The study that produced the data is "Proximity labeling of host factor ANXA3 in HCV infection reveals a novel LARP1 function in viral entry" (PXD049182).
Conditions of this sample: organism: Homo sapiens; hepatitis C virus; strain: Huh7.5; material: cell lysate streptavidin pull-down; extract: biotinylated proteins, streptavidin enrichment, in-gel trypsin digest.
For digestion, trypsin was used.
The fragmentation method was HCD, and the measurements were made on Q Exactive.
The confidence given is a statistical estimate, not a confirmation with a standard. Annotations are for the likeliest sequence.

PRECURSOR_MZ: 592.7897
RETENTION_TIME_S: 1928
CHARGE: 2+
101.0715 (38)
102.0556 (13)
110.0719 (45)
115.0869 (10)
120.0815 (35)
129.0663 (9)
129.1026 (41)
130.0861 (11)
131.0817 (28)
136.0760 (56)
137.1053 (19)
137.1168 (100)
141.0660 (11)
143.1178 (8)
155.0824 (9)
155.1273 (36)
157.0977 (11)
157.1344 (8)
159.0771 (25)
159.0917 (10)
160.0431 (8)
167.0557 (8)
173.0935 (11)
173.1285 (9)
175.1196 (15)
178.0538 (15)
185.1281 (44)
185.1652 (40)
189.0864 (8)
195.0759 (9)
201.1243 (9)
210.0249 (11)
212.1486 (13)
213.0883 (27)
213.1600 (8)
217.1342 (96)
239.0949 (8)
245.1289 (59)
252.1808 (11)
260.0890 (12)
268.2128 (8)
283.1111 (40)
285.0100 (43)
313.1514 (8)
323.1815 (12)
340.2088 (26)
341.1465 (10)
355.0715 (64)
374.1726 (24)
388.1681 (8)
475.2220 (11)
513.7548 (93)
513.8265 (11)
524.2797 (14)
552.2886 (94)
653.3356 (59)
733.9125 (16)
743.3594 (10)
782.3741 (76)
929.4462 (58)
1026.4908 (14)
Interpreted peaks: 155.13 y_1, 212.15 y_2, 340.21 y_3, 552.29 y_5, 653.34 y_6, 782.37 y_7, 929.45 y_8, 1026.49 y_9, 513.75 y_9 2+, 159.08 b_2, 137.12 y_1-H2O, 323.18 y_3-NH3, 141.07 b_2-H2O, 131.08 a_2, 341.15 internal-PDQ, 374.17 internal-PFE, 475.22 internal-TPFE, 101.07 imm. Q, 102.06 imm. E, 120.08 imm. F
Rank 1: GTPFETPDQGK[Label:13C(6)15N(2)] (near certain, 99%)
Mods: a heavy SILAC label on K11
Molecular formula: C45[13C]6H77N11[15N]2O19
Theoretical neutral mass: 1183.5601 Da
Precursor mass error: +4.0 ppm
Intensity explained: 47%
Bond coverage: 8 of 10
Precursor neutral mass: 1183.565 Da
Stretches of unproven order: G1-T2, P7-D8